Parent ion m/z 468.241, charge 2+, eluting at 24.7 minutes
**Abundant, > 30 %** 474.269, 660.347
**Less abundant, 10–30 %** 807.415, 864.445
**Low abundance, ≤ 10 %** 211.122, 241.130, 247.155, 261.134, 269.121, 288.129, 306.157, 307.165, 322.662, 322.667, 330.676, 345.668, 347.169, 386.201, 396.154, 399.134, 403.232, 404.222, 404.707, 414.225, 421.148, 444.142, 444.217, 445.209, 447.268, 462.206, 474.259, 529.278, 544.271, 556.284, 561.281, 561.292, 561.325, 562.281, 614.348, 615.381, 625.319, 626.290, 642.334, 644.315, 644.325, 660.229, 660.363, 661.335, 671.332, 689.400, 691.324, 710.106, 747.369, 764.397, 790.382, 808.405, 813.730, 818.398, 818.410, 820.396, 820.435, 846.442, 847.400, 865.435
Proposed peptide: AGFWAREV
ID confidence: 99%
Modified residues: none
Molecular formula: C44H62N12O11
Theoretical neutral mass: 934.4661 Da
Share of listed intensity explained: 61%
Bond coverage: 6 of 7
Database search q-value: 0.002
Source protein: Dimethylglycine dehydrogenase, mitochondrial (Dmgdh, Q9DBT9)
Residues whose order the peaks leave open: R6-E7
Explained peaks: y5 at 660.347; y4 at 474.269; y7 at 864.445; y6 at 807.415; y3 at 403.232; internal WAR at 414.225; b7 at 818.398; y5^2+ at 330.676; y3-17 at 386.201; internal FWAR at 561.292; y5-18 at 642.334; y6-17 at 790.382

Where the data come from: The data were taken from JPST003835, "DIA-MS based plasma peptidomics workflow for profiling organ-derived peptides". Species: Mus musculus. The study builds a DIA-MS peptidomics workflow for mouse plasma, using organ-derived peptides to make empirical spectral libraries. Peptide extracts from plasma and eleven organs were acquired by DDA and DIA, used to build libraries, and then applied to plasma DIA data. Experimental condition: material: plasma; extract: endogenous peptide extract. The experiment did not involve protease digestion of the sample. The peptides were measured on timsTOF HT.